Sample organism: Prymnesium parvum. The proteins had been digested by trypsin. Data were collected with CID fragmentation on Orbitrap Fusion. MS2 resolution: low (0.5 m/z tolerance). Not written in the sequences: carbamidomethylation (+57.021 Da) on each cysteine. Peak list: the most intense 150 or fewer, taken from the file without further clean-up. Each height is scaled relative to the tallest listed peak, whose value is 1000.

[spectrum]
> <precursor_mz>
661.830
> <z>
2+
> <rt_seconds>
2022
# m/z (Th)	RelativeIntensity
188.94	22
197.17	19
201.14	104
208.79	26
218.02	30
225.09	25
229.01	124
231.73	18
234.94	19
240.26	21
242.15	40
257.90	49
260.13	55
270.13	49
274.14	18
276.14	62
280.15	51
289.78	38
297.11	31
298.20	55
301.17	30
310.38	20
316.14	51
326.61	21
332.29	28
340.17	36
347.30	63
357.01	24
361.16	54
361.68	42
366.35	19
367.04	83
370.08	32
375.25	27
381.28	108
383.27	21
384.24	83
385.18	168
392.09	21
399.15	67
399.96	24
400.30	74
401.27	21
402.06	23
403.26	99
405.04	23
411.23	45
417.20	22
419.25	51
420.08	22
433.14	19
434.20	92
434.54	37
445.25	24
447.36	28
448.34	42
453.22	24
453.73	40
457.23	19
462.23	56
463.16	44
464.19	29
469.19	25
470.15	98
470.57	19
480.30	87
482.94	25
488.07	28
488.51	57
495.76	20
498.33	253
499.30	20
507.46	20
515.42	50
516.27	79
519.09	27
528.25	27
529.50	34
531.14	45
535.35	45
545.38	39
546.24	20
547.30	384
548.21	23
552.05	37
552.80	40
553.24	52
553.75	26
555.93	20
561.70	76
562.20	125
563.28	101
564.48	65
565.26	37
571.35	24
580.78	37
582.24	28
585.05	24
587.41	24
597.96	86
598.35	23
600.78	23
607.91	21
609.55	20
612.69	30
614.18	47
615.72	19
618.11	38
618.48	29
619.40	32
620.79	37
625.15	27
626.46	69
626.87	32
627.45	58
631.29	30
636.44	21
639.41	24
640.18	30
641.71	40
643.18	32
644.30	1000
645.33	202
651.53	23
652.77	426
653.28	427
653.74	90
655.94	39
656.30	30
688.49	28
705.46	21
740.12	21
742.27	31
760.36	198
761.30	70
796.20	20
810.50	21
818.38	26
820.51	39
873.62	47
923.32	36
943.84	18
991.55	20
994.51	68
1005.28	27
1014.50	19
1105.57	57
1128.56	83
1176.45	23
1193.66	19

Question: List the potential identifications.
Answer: {"TVQAYPGATTDAK": 0.98}

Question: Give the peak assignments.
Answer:
201.14	b_2
301.17	a_3
316.14	y_3-NH3
383.27	b_4-NH3
400.30	b_4
401.27	b_4 isotope
417.20	y_4-NH3
434.20	y_4
562.20	y_11^2
563.28	b_5
652.77	p-H2O^2
760.36	y_8
761.30	y_8 isotope
994.51	y_10

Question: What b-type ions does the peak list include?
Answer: b2, b4 and b5.

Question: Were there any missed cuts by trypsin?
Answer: None were missed.

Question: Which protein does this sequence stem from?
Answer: Glycosyl transferase CAP10 domain-containing protein (AB1Y20_007517, A0AB34IXW7), residues 182 to 194.

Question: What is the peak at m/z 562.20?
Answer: m/z 562.20 is identified as y_11^2, representing the last 11 residues (QAYPGATTDAK), charge 2+.